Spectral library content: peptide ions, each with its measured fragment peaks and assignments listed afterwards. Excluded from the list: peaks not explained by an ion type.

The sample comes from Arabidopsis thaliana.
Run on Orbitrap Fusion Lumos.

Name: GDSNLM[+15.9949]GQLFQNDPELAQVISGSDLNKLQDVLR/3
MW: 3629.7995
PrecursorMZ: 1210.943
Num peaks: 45
175.119 16 y1
333.123 9 int M[+15.9949]GQ
387.272 29 y3
459.221 10 a5
470.188 14 b5-NH3
487.216 22 b5
502.301 8 y4
570.252 12 b6-CH4SO
617.223 18 b6-NH3
630.358 12 y5
634.251 23 b6
722.893 34 y13^2
743.443 15 y6
755.328 8 b8-CH4SO
779.435 23 y14^2
802.304 13 b8-NH3
819.330 19 b8
828.969 14 y15^2
892.999 16 y16^2
914.406 8 b9-H2O
915.393 16 b9-NH3
928.518 21 y17^2
932.415 22 b9
985.061 10 y18^2
985.567 22 y18^2 isotope
1062.455 8 b10-NH3
1079.486 15 b10
1098.108 100 y20^2
1155.626 36 y21^2
1205.274 8 precursor-NH3^3
1212.644 35 y22^2
1268.160 32 y23-NH3^2
1276.673 36 y23^2
1350.207 71 y24^2
1357.748 23 y12
1406.750 38 y25^2
1407.250 75 y25^2 isotope
1444.779 45 y13
1490.787 10 y27-NH3^2
1499.292 39 y27^2
1499.791 81 y27^2 isotope
1557.863 32 y14
1572.809 10 y28^2
1573.311 23 y28^2 isotope
1656.942 10 y15
P(correct): 99%

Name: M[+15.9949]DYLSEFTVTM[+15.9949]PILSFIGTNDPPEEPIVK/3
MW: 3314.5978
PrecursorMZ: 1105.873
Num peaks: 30
120.081 14 imm(F)
129.102 8 y1-H2O
136.075 11 imm(Y)
147.112 14 y1
183.149 21 int PI-CO
211.144 10 int PI
263.069 8 b2
426.133 19 b3
453.198 14 int PPEE
454.756 12 y8^2
456.318 26 y4
539.217 6 b4
585.358 7 y5
811.462 8 y7
902.359 6 b7
908.509 100 y8
985.396 7 b8-H2O
1003.413 7 b8
1023.532 7 y9
1084.466 7 b9-H2O
1102.472 6 b9
1137.578 8 y10
1185.530 6 b10-H2O
1203.535 6 b10
1238.603 10 y11
1295.647 35 y12
1350.568 5 b11
1351.572 7 b11 isotope
1408.724 10 y13
1642.844 6 y15
P(correct): 99%